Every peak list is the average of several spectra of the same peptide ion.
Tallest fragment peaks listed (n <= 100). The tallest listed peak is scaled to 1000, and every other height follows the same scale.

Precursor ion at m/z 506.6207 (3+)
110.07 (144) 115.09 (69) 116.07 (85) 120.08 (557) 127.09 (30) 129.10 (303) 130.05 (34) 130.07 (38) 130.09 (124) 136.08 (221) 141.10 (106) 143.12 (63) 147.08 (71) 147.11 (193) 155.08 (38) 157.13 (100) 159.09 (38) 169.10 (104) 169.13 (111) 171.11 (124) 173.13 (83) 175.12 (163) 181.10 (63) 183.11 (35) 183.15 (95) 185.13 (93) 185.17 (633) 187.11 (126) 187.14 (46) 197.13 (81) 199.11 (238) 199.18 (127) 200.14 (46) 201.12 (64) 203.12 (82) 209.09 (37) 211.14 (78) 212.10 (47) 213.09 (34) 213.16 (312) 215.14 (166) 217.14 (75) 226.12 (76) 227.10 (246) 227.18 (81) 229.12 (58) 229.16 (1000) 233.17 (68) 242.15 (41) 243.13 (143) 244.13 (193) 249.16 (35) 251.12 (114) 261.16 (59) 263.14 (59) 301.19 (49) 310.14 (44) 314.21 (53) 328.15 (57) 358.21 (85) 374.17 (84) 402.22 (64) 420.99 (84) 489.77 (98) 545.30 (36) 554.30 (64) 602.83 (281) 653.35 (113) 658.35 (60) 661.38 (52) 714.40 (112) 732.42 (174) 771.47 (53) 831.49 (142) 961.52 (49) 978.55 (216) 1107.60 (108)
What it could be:
1) VLTPEFVARFPNK: near certain
Mods: none | Matched intensity: 42%
Explained peaks:
120.08: imm F
129.10: y1-H2O+
130.09: y1-NH3+
147.11: y1+
185.17: a2+
213.16: b2+
244.13: y2-NH3+
261.16: y2+
310.14: TPE-H2O internal
314.21: b3+
328.15: TPE internal
358.21: y3+
374.17: PEF internal
402.22: y10+++
545.30: y9-H2O++
554.30: y9++
602.83: y10++
653.35: y11++
661.38: y5+
732.42: y6+
831.49: y7+
961.52: y8-NH3+
978.55: y8+
1107.60: y9+

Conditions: Species of origin: Escherichia coli. Note that fragmentation was by HCD.